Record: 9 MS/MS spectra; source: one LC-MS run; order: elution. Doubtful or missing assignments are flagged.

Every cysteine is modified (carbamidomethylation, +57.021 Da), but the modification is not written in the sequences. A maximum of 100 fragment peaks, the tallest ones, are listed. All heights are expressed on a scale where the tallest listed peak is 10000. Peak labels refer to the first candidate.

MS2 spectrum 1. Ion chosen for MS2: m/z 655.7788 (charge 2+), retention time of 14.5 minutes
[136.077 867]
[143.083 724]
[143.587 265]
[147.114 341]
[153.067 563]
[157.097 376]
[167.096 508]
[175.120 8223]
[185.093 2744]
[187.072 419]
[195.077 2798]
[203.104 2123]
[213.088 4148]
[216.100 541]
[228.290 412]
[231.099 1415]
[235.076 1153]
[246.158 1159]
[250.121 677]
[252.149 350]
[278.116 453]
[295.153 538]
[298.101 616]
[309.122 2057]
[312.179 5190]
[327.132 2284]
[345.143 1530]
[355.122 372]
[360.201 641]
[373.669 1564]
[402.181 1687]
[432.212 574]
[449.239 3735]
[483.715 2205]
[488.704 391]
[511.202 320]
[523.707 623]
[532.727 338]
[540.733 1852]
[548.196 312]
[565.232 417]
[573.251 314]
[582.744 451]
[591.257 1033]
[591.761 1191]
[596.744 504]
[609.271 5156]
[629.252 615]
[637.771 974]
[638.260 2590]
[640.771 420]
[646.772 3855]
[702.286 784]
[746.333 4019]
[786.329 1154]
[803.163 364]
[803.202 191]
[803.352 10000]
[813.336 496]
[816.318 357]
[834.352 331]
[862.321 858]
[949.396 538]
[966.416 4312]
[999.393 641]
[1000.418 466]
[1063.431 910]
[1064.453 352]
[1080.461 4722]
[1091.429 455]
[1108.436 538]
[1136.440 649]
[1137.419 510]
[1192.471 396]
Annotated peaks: y1 (175.120); y2 (312.179); y3 (449.239); y4 (609.271); y5 (746.333); y5²⁺ (373.669); y6 (803.352); y6²⁺ (402.181); y7 (966.416); y7²⁺ (483.715); y8 (1080.461); y8²⁺ (540.733); y9²⁺ (591.257); b2 (231.099); b3 (345.143); b5 (565.232); b6 (702.286); b7 (862.321); b9 (1136.440); y2-NH3 (295.153); y3-NH3 (432.212); y6-NH3 (786.329); y7-NH3 (949.396); y8-NH3 (1063.431); y9-NH3²⁺ (582.744); b2-H2O (213.088); b3-H2O (327.132); a2 (203.104); precursor-H2O²⁺ (646.772); int(TN) (216.100); int(NY-CO) (250.121); int(NY) (278.116); int(HC) (298.101); int(GHC) (355.122); immonium Y (136.077); y9²⁺ M+1 (591.761)
Candidate: [Acetyl]-STNYGHCHHR (0.90)
Mass error: +4.6 ppm
Matched intensity: 75%

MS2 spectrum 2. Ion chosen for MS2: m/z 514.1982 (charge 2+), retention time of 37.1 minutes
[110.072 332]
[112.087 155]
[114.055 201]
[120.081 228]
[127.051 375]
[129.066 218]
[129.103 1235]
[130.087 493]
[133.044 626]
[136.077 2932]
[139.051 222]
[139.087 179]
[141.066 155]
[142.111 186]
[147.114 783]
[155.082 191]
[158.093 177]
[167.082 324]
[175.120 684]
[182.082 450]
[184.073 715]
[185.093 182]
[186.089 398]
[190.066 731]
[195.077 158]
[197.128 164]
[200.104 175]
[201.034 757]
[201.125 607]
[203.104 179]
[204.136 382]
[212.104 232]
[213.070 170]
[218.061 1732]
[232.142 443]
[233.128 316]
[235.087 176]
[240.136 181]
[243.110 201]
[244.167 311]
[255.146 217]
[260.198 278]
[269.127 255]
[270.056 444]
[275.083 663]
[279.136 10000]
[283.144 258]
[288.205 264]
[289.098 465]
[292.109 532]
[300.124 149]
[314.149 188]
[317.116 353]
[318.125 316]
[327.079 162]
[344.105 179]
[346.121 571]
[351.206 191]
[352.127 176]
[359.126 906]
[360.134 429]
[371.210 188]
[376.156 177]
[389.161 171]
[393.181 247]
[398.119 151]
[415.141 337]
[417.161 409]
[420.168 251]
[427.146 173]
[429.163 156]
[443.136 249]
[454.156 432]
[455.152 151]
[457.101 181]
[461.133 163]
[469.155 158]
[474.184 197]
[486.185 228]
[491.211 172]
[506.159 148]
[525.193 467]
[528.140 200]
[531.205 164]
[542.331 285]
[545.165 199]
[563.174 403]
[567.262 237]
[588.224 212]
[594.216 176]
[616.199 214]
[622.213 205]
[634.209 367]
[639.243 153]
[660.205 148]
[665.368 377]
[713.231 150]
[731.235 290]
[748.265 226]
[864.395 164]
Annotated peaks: y1 (182.082); y2 (279.136); y3 (393.181); b2 (218.061); b3 (275.083); b6 (563.174); b7 (634.209); y3-NH3 (376.156); b6-H2O (545.165); b7-H2O (616.199); b8-NH3 (731.235); a2 (190.066); int(GA) (129.066); int(AN-CO) (158.093); int(AN) (186.089); int(GAA) (200.104); int(NP) (212.104); int(ANP) (283.144); int(CGA) (289.098); int(GAAN) (314.149); int(GCGA) (346.121); int(CGAA) (360.134); immonium C(cam) (133.044); immonium Y (136.077)
Candidate: GCGCGAANPY selected as M+1 (0.99)
Matched intensity: 50%

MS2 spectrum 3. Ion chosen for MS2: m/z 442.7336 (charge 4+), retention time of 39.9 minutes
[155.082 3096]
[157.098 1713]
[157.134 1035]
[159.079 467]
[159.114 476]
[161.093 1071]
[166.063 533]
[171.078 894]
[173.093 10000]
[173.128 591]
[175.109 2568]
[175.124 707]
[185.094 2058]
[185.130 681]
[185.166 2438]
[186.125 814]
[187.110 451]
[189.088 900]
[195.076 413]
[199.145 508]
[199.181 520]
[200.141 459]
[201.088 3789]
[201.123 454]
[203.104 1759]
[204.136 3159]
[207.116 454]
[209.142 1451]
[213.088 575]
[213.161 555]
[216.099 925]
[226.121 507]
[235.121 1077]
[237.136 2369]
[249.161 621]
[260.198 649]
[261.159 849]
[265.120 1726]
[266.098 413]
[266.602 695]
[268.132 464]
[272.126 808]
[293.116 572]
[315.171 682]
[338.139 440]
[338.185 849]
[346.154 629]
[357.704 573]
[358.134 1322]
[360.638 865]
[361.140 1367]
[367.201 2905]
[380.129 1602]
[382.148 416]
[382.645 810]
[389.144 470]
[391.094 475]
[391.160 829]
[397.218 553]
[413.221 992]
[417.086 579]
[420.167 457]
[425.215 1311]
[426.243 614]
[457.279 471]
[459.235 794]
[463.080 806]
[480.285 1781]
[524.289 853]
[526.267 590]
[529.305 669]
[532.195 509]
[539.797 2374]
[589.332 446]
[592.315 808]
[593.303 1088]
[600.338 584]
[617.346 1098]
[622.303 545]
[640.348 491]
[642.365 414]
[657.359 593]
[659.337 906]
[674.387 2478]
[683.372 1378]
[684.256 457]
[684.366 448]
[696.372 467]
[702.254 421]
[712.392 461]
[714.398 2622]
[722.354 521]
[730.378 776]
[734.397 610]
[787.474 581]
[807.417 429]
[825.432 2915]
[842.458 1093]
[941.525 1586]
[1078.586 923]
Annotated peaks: y2 (204.136); y3 (367.201); y4 (480.285); y5 (617.346); y6 (714.398); y6²⁺ (357.704); y7 (842.458); y8 (941.525); y9 (1078.586); y9²⁺ (539.797); y10²⁺ (589.332); y12²⁺ (683.372); b2 (201.088); y2-H2O (186.125); y2-NH3 (187.110); y7-NH3 (825.432); y7-NH3²⁺ (413.221); a2 (173.093); int(TVH) (338.185); int(STVH) (425.215)
Candidate: AETTSTVHVQPHLYGK (0.75); alternatively something unlisted (0.25)

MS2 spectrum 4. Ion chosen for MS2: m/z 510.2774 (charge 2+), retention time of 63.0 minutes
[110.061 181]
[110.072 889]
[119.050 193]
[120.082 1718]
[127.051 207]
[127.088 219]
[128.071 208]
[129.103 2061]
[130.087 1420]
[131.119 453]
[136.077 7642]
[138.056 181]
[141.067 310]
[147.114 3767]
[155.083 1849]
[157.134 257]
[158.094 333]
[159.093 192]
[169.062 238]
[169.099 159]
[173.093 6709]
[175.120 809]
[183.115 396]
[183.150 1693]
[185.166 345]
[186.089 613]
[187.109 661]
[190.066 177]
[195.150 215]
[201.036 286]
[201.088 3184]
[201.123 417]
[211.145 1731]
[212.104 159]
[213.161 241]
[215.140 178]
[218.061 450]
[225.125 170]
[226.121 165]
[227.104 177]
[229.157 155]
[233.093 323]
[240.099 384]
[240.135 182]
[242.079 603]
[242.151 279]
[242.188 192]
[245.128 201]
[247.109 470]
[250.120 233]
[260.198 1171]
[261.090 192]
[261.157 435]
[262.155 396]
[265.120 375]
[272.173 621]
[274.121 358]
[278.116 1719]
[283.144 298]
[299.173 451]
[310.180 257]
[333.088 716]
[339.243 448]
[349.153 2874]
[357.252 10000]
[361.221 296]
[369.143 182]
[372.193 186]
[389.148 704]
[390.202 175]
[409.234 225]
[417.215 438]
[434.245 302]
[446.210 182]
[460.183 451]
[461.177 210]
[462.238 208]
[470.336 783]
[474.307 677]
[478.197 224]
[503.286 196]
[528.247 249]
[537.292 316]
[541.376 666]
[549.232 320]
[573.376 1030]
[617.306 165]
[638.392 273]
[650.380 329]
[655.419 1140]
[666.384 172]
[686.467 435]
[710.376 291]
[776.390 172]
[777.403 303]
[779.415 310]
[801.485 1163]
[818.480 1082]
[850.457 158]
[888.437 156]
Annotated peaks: y1 (175.120); y2 (262.155); y3 (361.221); y4 (474.307); y5 (573.376); y6 (686.467); y7 (801.485); b2 (218.061); b3 (333.088); y1-NH3 (158.094); y2-NH3 (245.128); a2 (190.066)
Candidate: GCDIVLVSR selected as M+1 (0.90)
Matched intensity: 8%

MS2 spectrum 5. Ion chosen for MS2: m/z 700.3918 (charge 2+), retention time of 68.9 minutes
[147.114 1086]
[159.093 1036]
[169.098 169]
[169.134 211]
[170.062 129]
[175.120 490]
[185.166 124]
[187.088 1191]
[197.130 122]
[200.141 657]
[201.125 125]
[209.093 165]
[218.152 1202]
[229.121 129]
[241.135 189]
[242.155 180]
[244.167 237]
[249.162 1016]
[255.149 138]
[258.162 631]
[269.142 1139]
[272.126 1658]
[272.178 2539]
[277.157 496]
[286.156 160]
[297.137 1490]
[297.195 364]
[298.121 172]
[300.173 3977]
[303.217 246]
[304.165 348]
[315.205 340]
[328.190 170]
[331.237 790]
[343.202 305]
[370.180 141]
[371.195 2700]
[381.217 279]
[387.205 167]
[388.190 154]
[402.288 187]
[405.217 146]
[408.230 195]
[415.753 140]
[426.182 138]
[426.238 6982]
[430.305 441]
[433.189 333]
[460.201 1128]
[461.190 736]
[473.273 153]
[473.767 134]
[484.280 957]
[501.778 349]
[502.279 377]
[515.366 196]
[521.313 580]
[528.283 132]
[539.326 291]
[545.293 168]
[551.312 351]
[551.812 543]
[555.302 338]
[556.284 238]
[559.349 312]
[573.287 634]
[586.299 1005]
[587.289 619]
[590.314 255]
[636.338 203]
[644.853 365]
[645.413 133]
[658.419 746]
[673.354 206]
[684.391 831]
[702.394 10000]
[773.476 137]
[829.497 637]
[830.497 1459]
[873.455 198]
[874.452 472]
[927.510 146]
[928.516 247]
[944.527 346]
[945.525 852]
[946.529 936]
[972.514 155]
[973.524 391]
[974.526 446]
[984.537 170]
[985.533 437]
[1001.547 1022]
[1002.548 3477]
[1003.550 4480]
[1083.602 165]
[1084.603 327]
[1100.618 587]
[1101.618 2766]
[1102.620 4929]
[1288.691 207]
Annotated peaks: y1 (147.114); y2 (303.217); y3 (402.288); y4 (515.366); y7 (829.497); y8 (944.527); y9 (1001.547); y10 (1100.618); b2 (300.173); y10-NH3 (1083.602); a2 (272.178); immonium W (159.093)
Candidate: LWVGN[Deamidated]GQEIVRK (0.80); alternatively something unlisted (0.20)

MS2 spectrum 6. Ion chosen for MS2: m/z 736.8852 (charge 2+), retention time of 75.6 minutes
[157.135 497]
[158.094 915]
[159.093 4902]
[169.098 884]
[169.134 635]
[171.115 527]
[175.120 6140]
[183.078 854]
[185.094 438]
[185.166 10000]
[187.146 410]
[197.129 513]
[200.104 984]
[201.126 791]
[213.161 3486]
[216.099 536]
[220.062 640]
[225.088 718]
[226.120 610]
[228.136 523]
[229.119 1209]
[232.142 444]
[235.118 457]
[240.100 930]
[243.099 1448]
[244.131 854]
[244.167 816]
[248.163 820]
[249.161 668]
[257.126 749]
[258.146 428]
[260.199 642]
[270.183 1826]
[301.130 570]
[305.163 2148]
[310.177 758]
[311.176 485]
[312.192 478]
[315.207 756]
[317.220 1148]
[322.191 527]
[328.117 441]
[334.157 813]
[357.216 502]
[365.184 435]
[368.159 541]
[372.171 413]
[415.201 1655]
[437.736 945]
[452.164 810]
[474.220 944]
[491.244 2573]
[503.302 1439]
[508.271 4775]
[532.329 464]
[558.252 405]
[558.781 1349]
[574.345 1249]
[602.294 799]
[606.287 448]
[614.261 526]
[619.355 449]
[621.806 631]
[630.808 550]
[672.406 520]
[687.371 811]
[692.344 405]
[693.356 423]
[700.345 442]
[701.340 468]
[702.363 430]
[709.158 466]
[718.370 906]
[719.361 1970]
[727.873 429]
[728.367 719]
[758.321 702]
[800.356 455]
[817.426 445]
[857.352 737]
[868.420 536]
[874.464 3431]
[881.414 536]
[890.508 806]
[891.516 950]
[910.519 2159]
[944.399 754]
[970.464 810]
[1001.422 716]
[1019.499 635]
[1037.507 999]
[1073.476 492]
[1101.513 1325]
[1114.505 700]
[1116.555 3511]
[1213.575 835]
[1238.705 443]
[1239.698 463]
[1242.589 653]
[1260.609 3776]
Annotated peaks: y2 (260.199); y3 (317.220); y4 (503.302); y7 (874.464); y7²⁺ (437.736); y9 (1116.555); y9²⁺ (558.781); y10²⁺ (602.294); y11 (1260.609); y11²⁺ (630.808); b2 (213.161); b3 (270.183); b4 (357.216); b9 (970.464); b11 (1213.575); y11-H2O (1242.589); y11-H2O²⁺ (621.806); b8-H2O (881.414); a2 (185.166); precursor-NH3²⁺ (728.367); int(IGS) (258.146); int(HYA) (372.171); int(HYAW) (558.252); int(P[Oxidation]EHYA) (614.261); immonium W (159.093)
Candidate: VIGSP[Oxidation]EHYAWGIK (0.65); alternatively something unlisted (0.35)

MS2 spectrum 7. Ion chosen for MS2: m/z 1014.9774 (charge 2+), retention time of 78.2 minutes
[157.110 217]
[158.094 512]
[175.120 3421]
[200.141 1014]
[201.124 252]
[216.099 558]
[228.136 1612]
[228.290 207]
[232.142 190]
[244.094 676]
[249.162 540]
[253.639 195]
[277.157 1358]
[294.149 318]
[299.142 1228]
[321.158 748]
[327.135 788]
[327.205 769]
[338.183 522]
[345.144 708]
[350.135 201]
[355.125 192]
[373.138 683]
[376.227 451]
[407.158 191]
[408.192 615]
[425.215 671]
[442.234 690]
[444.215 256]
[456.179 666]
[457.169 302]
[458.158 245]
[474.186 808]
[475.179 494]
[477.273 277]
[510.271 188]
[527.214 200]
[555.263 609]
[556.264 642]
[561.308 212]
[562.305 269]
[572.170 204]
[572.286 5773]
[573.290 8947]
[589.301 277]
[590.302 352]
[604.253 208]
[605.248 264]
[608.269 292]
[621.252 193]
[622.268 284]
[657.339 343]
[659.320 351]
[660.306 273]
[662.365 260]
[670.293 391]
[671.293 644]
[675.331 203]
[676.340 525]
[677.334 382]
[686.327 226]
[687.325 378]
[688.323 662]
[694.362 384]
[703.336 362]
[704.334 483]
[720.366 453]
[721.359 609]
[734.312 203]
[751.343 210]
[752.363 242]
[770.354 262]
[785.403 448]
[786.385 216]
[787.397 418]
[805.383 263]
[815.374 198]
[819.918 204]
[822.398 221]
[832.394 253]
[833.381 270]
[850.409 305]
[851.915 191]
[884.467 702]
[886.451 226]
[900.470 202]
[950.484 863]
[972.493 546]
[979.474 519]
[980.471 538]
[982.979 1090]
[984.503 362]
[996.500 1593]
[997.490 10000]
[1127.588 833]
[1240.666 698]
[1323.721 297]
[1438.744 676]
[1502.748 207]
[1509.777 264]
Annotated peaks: y1 (175.120); y4 (510.271); y5 (657.339); y6 (785.403); y7 (884.467); y9 (1127.588); y10 (1240.666); y11²⁺ (694.362); y12 (1502.748); y13²⁺ (787.397); y14²⁺ (851.915); b2 (327.135); b3 (456.179); b4 (527.214); y1-H2O (157.110); y1-NH3 (158.094); y11-CH4SO (1323.721); y11-CH4SO²⁺ (662.365); y12-CH4SO (1438.744); y13-CH4SO (1509.777); y14-CH4SO²⁺ (819.918); b12-H2O²⁺ (751.343); a2 (299.142); precursor-CH4SO²⁺ (982.979)
Candidate: YYEAN[Deamidated]M[Oxidation]IKDVQFTYAR (0.95)
Mass error: +5.1 ppm
Matched intensity: 20%
Protein: Vitellogenin (A0A8R2M827)
Protein's organism: Bombyx mori

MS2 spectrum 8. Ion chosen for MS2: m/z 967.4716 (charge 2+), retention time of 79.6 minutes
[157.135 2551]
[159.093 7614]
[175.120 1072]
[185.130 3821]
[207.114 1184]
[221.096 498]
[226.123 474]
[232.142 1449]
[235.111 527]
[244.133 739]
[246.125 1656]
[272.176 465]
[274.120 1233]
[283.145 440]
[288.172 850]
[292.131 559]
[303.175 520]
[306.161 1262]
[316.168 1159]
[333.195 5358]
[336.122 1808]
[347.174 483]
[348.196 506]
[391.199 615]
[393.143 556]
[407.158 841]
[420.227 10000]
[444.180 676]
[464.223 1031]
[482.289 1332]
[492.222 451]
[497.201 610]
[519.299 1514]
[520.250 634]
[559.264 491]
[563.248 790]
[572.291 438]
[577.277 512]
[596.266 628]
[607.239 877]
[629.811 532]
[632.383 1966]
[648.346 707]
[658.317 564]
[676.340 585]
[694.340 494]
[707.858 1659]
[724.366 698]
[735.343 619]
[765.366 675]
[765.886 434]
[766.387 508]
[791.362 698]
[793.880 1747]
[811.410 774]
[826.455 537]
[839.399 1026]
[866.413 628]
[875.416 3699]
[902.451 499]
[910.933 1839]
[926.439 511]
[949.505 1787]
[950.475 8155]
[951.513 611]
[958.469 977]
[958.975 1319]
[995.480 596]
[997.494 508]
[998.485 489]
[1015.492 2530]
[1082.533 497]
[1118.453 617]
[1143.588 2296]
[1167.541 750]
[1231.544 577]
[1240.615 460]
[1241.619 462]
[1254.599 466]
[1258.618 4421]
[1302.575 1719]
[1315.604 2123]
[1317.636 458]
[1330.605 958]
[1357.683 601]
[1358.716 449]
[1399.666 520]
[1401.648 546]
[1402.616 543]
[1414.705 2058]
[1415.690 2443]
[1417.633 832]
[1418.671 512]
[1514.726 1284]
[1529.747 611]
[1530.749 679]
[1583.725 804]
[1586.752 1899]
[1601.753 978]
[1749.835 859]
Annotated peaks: y2 (333.195); y3 (420.227); y5 (648.346); y8 (1015.492); y9 (1143.588); y9²⁺ (572.291); y10 (1258.618); y10²⁺ (629.811); y11 (1357.683); y12 (1414.705); y12²⁺ (707.858); y13 (1529.747); y13²⁺ (765.366); y14 (1586.752); y14²⁺ (793.880); y15 (1749.835); y15²⁺ (875.416); y16²⁺ (910.933); b2 (185.130); b3 (348.196); b5 (520.250); b7 (676.340); b8 (791.362); b14 (1514.726); b15 (1601.753); y2-NH3 (316.168); y8-H2O (997.494); y10-H2O (1240.615); y15-H2O²⁺ (866.413); b7-H2O (658.317); a2 (157.135); precursor-H2O²⁺ (958.469); precursor-NH3²⁺ (958.975); int(AY-CO) (207.114); int(YG) (221.096); int(AY) (235.111); int(DK) (244.133); int(SW-CO) (246.125); int(SW) (274.120); int(AYG) (292.131); int(YGD) (336.122); int(YGDG) (393.143); int(AYGD) (407.158); immonium W (159.093); y10-H2O M+1 (1241.619); y13 M+1 (1530.749)
Candidate: IAYGDGVDKHTELDSWK (0.75); alternatively something unlisted (0.25)

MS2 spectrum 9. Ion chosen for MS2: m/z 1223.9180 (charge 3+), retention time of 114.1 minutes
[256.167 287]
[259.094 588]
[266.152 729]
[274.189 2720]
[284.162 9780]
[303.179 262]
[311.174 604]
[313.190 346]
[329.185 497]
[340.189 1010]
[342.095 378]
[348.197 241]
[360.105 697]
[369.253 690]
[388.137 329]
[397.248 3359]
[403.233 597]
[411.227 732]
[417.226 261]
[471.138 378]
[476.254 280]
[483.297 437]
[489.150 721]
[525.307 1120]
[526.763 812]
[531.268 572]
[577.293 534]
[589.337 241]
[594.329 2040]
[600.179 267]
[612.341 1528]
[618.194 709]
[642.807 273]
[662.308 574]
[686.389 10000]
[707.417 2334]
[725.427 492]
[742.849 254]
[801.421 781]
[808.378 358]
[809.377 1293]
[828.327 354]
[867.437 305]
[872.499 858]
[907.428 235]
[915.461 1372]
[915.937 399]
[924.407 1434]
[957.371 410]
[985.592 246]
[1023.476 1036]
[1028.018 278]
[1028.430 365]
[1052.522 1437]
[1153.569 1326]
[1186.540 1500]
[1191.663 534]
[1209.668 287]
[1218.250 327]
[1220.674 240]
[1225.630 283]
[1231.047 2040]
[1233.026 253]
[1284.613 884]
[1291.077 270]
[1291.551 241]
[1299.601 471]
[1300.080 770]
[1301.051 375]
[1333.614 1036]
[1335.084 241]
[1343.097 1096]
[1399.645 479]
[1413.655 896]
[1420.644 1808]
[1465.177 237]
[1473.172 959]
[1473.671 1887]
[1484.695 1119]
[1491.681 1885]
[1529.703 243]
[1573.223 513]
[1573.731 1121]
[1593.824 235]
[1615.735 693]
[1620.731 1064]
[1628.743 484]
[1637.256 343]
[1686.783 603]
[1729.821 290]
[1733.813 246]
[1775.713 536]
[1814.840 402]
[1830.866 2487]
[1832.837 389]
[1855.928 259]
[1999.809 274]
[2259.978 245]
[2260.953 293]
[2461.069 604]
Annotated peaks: y2 (274.189); y3 (403.233); y5 (589.337); y6 (686.389); y7 (801.421); y8 (915.461); y9 (1052.522); y9²⁺ (526.763); y10 (1153.569); y10²⁺ (577.293); y11 (1284.613); y11²⁺ (642.807); y12 (1413.655); y13 (1484.695); y13²⁺ (742.849); y14 (1615.735); y14²⁺ (808.378); y15 (1686.783); y16 (1814.840); y22 (2461.069); y22²⁺ (1231.047); y24²⁺ (1343.097); y25²⁺ (1399.645); y26²⁺ (1473.172); y27²⁺ (1529.703); y28²⁺ (1573.223); y29²⁺ (1637.256); b3 (284.162); b4 (397.248); b5 (525.307); b6 (612.341); b7 (725.427); b8 (872.499); b9 (985.592); b11 (1209.668); b15 (1593.824); b17 (1855.928); b19²⁺ (1028.018); y23-NH3²⁺ (1291.077); y29-NH3²⁺ (1628.743); b3-H2O (266.152); b6-H2O (594.329); b7-H2O (707.417); b11-H2O (1191.663); a3 (256.167); a4 (369.253); precursor-NH3³⁺ (1218.250); int(IQS-H2O) (311.174); int(AIQ) (313.190); int(IQS) (329.185); int(SIF) (348.197); int(QSIF) (476.254); y26²⁺ M+1 (1473.671); y28²⁺ M+1 (1573.731)
Candidate: [Acetyl]-VAAIQSIFISHPTGEMMQAMAEMTHNDPSVEVR (0.90)
Mass error: +6.2 ppm
Matched intensity: 68%

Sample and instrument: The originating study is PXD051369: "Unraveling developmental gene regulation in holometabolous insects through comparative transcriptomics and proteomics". The origin of the sample is Bombyx mori. Cryo-milled whole animals lysed in LDS/DTT, short NuPAGE gel run, in-gel trypsin digestion, C18 StageTips; 50 cm C18 nanoLC, Orbitrap Exploris 480, positive mode, top-20 DDA; MaxQuant LFQ. Sample conditions: material: whole animal; time: egg, freshly laid (white); stage: egg. Proteins were digested with trypsin. The instrument was Orbitrap Exploris 480, and the fragmentation method was HCD.